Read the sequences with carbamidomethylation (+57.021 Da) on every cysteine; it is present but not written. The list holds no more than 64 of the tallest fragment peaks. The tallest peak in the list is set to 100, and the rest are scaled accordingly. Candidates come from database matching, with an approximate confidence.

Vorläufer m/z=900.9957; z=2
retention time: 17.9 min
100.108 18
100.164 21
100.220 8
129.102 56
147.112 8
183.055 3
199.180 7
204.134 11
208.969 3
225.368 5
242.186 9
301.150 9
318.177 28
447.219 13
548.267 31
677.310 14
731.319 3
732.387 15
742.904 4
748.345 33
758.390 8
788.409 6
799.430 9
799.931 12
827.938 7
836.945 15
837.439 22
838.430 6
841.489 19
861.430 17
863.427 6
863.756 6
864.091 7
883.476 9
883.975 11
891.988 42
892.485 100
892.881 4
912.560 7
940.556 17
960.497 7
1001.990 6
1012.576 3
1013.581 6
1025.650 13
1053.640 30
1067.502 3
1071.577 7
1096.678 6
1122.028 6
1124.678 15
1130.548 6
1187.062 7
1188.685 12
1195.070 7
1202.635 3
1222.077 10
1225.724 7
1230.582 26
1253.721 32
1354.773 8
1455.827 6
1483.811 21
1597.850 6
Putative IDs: {"ILSREGGKVIAETENGK": "very strong, 99%"}
Elemental formula: C76H133N23O27; Precursor mass error: +1.5 ppm; Explained intensity: 67%; Backbone bonds with an ion: 10 of 16; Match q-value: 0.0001; Measured neutral mass: 1799.977 Da
Assigned peaks: 129.102 is y1-H2O, 147.112 is y1, 199.180 is a2, 204.134 is y2, 301.150 is y3-NH3, 318.177 is y3, 447.219 is y4, 548.267 is y5, 677.310 is y6, 731.319 is y7-NH3, 748.345 is y7, 799.430 is b15(2+), 799.931 is b15(2+) M+1, 827.938 is b16(2+), 841.489 is b8, 861.430 is y8, 891.988 is parent-H2O(2+), 892.485 is parent-NH3(2+), 912.560 is a9, 940.556 is b9, 960.497 is y9, 1025.650 is a10, 1053.640 is b10, 1096.678 is a11, 1124.678 is b11, 1202.635 is y12, 1225.724 is a12, 1253.721 is b12, 1354.773 is b13, 1483.811 is b14, 1597.850 is b15

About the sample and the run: The sample was prepared from Homo sapiens. The sample was digested using trypsin. Fragmentation: HCD; instrument: Q Exactive.